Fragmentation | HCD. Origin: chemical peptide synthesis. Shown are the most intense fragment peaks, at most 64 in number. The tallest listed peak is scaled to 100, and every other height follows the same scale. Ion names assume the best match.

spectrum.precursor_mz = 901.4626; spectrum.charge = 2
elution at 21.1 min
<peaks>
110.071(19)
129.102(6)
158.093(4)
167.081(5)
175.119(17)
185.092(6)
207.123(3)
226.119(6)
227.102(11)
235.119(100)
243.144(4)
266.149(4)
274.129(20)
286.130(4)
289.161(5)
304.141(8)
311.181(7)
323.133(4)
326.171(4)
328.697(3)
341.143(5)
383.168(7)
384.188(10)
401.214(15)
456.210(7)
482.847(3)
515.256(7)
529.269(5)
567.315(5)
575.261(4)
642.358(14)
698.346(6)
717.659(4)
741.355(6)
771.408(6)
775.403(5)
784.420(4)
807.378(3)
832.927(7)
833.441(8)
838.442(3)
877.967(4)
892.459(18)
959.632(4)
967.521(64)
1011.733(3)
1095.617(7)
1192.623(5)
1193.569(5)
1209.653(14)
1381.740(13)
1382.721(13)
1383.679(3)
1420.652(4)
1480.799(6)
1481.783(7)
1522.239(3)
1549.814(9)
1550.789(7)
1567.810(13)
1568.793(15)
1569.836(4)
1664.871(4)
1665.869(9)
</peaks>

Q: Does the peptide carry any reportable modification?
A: No modification to report.

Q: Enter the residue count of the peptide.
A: A total of 16 residues.

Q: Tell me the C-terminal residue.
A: That is arginine (R).

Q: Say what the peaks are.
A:
y1 +R: 175.119
y3 +PE: 401.214
y4 +Q: 529.269
y5 +L: 642.358
y6 +E: 771.408
y8 +PV: 967.521
y9 +K: 1095.617
y10 +N: 1209.653
y13 +VGD: 1480.799
y14 +S: 1567.810
y14^2: 784.420
y15 +P: 1664.871
y15^2: 832.927
b2 +HP: 235.119
y1-NH3: 158.093
y3-NH3: 384.188
y10-NH3: 1192.623
y14-H2O: 1549.814
y14-NH3: 1550.789
y14-H2O^2: 775.403
b3-H2O: 304.141
b6-H2O: 575.261
b13-H2O: 1383.679
a2: 207.123
p-H2O^2: 892.459
int PS-H2O: 167.081
int PS: 185.092
int QP: 226.119
int PE: 227.102
int NK: 243.144
int PVE: 326.171
int PSVGD: 456.210
int PVELQ: 567.315
immonium H: 110.071

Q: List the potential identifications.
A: HPSVGDNKPVELQPER, probability 0.99

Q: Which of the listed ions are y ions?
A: y1, y3, y4, y5, y6, y8, y9, y10, y13, y14 and y15.